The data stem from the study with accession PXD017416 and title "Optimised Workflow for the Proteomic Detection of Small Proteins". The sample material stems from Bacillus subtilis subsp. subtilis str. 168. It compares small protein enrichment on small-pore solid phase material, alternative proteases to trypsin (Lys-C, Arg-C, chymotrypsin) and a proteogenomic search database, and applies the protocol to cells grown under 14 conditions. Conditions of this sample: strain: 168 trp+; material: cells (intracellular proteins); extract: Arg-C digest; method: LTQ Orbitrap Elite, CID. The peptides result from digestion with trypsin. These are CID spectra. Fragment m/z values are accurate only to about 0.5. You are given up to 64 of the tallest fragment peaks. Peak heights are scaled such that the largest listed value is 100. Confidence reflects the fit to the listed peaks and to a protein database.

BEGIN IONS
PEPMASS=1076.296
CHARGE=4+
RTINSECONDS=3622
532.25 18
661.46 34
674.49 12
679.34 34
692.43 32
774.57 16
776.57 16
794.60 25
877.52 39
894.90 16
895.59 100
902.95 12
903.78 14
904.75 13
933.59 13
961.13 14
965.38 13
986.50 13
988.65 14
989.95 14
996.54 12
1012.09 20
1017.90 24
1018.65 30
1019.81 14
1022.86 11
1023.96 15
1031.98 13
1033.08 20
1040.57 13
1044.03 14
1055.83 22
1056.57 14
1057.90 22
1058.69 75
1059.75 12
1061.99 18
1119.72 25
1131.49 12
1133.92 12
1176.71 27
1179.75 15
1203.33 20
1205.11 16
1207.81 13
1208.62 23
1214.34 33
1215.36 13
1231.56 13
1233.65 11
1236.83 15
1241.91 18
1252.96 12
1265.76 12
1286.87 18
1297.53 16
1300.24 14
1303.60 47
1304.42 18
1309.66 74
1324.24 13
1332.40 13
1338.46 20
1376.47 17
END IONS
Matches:
- VRELVVQAGNTGTQDKATDLQ[+0.9840]SIQDEISALTDEIDGISNR at M+1 (very weak)
- VRELVVQAGNTGTQ[+0.9840]DKATDLQSIQDEISALTDEIDGISNR at M+1 (very weak)
Matched peaks, taking the likeliest candidate:
y6	661.46
y7	774.57
b8-H2O	877.52
b8	895.59
y9	1018.65
y9+i	1019.81
y10	1119.72
y12 or y24^2	1303.60
b37^3	1309.66